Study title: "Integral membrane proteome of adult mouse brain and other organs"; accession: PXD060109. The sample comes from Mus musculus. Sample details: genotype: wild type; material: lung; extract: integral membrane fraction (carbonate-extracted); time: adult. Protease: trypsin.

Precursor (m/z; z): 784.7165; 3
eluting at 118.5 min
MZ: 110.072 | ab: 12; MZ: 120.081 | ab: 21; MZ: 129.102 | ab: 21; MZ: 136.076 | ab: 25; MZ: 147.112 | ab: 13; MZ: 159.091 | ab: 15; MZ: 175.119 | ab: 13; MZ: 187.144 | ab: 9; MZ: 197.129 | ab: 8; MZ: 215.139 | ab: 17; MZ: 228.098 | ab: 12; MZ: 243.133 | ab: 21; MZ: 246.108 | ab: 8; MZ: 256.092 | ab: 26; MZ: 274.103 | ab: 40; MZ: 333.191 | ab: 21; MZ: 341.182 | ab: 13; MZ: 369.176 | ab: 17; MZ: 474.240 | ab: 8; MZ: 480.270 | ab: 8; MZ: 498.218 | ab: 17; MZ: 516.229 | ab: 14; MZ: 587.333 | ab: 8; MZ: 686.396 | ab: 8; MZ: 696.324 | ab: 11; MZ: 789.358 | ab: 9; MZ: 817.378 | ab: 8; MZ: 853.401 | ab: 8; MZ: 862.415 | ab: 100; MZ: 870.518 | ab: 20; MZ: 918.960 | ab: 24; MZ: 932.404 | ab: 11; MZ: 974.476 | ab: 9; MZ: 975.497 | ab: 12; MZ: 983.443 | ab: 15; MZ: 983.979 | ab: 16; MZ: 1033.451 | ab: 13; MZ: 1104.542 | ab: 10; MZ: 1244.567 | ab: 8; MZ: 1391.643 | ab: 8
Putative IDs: {"DGTIEIPSC(+57.02)FKEHSSLAFWK": "90%"}
Elemental formula: C107H158N26O32S; Error: +0.9 ppm; Share of listed intensity explained: 67%; Cleavages seen: 7 of 19; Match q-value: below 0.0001; Residues whose order the peaks leave open: D1-T3, I4-E5, P7-K11, H13-F18
Annotated peaks:
y1: 147.11
y2: 333.19
y8: 975.50
y9: 1104.54
y14^2: 862.42
y15^2: 918.96
b3: 274.10
b5: 516.23
y1-H2O: 129.10
y14-H2O^2: 853.40
y16-H2O^2: 974.48
b3-H2O: 256.09
b4-H2O: 369.18
b5-H2O: 498.22
a3: 246.11
int(TI-CO): 187.14
int(TI-H2O): 197.13
int(TI): 215.14
int(IE): 243.13
H immonium: 110.07
F immonium: 120.08
W immonium: 159.09